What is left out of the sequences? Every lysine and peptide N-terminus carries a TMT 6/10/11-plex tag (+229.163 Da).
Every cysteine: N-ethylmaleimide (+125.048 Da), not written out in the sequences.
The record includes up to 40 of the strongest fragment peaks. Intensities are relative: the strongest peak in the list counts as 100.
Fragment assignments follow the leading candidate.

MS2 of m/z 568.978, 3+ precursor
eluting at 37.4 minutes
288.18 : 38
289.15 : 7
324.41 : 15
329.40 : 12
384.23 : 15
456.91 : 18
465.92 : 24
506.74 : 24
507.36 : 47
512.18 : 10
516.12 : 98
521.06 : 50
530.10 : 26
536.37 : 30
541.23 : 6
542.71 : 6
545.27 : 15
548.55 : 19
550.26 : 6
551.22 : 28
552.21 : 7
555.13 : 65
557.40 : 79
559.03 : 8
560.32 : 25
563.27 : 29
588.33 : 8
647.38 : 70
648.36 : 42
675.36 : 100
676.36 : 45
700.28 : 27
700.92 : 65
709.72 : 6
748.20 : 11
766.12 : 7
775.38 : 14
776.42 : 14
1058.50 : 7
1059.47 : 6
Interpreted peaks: 288.18 [y2], 550.26 [y4], 647.38 [y5], 324.41 [y5++], 775.38 [y6], 516.12 [y9++], 329.40 [b1], 588.33 [b4], 675.36 [b5], 465.92 [b8++], 1058.50 [b9], 530.10 [b9++], 709.72 [b12++], 766.12 [b13++], 506.74 [y9-H2O++], 456.91 [b8-H2O++], 521.06 [b9-H2O++], 700.28 [b12-H2O++], 560.32 [a4], 563.27 [precursor-H2O+++], 676.36 [b5 isotope], 1059.47 [b9 isotope]
Call: VASTSPGTQPFDIR
P(correct): 0.99
Alternatives: none close
Chemical formula: C72[13C]4H122N19[15N]O24
Calculated mass: 1703.9045 Da
Explained intensity: 58%
Bond coverage: 8 of 13
Protein match: E3 ubiquitin-protein ligase TM129 (Tmem129, Q8K304)
Organism: Mus musculus
Precursor neutral mass: 1703.912 Da
Order taken from the database: A2-T4, P6-T8, F11-D12

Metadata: The sample was prepared from Mus musculus. Tissue homogenized with TCEP and iodoacetamide or NEM alkylation, LysC/trypsin digestion, C18 SPE; nanoLC C18 180 min gradient, data-dependent MS/MS on Orbitrap (Fusion/Velos), some experiments with TMT SPS-MS3 quantitation. The sample was digested using trypsin. Tandem mass spectra were obtained on LTQ Orbitrap Velos by means of CID fragmentation. Fragment masses are of low resolution, good to about 0.5 m/z.